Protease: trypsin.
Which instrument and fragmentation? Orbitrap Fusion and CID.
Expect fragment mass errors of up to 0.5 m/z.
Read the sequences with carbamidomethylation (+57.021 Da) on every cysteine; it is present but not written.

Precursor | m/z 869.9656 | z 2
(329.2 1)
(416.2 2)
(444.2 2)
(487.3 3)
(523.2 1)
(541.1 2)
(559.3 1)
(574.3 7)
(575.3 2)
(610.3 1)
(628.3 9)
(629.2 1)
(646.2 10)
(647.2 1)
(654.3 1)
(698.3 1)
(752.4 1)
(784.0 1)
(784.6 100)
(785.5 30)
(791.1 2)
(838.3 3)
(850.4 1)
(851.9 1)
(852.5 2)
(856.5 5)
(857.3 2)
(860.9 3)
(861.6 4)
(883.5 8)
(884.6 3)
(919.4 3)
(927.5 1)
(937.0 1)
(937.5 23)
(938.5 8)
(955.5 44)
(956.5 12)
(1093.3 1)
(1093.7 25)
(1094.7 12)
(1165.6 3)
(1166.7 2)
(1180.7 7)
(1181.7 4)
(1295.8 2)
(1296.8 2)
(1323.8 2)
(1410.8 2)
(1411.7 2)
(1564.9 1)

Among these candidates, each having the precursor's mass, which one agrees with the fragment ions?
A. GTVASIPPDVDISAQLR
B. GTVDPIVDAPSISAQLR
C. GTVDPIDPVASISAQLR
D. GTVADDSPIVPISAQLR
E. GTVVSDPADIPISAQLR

Answer: D
The b and y ion matches total 11 for A, 7 for B, 8 for C, 19 for D and 13 for E.

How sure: very strong
Annotated peaks: y4 = 487.3 | b6-H2O = 541.1 | y5 = 574.3 | y5 isotope = 575.3 | b7-H2O = 628.3 | b7-H2O isotope = 629.2 | b7 = 646.2 | b7 isotope = 647.2 | y7 = 784.6 | y7 isotope = 785.5 | b9-H2O = 838.3 | b9 = 856.5 | b9 isotope = 857.3 | precursor-H2O++ = 860.9 | y8 = 883.5 | y8 isotope = 884.6 | b10-H2O = 937.5 | b10-H2O isotope = 938.5 | b10 = 955.5 | b10 isotope = 956.5 | y10 = 1093.7 | y10 isotope = 1094.7 | b12 = 1165.6 | b12 isotope = 1166.7 | y11 = 1180.7 | y11 isotope = 1181.7 | b16 = 1564.9